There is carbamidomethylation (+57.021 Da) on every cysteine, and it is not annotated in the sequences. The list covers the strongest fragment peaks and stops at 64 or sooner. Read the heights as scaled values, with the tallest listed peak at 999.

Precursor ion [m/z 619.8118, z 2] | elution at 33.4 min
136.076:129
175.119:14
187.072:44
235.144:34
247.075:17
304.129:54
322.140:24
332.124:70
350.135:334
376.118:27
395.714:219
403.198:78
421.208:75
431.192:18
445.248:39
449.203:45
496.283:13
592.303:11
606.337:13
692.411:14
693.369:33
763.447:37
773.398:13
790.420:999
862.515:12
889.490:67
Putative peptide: EGYVPSNFVAR
Reliability: very high, 99%
PTMs: none
Error: -0.1 ppm
Intensity explained: 88%
Cleavages seen: 6 of 10
Residues the ladder does not order: E1-G2, N7-A10
Peak identities:
- 136.08: Imm-Y
- 175.12: y1
- 187.07: b2
- 322.14: a3
- 332.12: b3-H2O
- 350.14: b3
- 395.71: y7++
- 421.21: a4
- 431.19: b4-H2O
- 445.25: y8++
- 449.20: b4
- 606.34: y5
- 693.37: y6
- 773.40: y7-NH3
- 790.42: y7
- 889.49: y8

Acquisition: The experiment used HCD for fragmentation. Origin: chemical peptide synthesis.